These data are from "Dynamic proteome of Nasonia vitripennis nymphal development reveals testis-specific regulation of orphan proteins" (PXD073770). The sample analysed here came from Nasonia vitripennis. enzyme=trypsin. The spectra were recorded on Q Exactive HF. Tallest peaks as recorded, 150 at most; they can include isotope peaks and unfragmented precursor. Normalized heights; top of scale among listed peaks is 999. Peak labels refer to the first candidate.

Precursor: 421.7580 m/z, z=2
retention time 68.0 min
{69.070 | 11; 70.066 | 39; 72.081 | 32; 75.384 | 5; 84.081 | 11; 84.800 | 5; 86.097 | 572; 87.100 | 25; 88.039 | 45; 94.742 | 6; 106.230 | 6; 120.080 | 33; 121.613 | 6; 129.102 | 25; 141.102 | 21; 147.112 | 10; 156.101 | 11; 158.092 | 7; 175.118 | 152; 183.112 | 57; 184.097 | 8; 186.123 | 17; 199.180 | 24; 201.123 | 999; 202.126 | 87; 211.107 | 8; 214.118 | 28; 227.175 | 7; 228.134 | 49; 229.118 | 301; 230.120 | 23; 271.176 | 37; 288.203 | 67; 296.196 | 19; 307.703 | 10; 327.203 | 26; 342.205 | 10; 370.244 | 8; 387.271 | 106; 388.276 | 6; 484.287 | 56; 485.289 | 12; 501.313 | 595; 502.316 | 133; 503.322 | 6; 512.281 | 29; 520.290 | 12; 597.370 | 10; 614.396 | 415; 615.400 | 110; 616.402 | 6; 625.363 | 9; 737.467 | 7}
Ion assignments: 175.118 y1+ +R | 288.203 y2+ +L | 387.271 y3+ +V | 501.313 y4+ +N | 614.396 y5+ +I | 307.703 y5++ | 229.118 b2+ +DL | 342.205 b3+ +I | 158.092 y1-NH3+ | 271.176 y2-NH3+ | 370.244 y3-NH3+ | 484.287 y4-NH3+ | 597.370 y5-NH3+ | 211.107 b2-H2O+ | 88.039 a1+ | 201.123 a2+ | 186.123 internal-NV-CO | 199.180 internal-LI-CO | 214.118 internal-NV | 227.175 internal-LI | 228.134 internal-IN | 327.203 internal-INV | 72.081 V immonium | 86.097 L/I immonium | 87.100 L/I immonium iso1 | 202.126 a2+ iso1 | 230.120 b2+ iso1 | 388.276 y3+ iso1 | 485.289 y4-NH3+ iso1 | 502.316 y4+ iso1 | 503.322 y4+ iso2 | 615.400 y5+ iso1 | 616.402 y5+ iso2
Interpretation: DLINVLR (99%)
Modified residues: none; Calculated mass: 841.5022 Da; Precursor error: -0.8 ppm; Intensity explained: 92%; Bond coverage: 5 of 6; Protein match: RNA helicase (100119520, A0A7M7QJ42); Protein positions: 513-519; Protein's organism: Nasonia vitripennis; Stretches of unproven order: D1-L2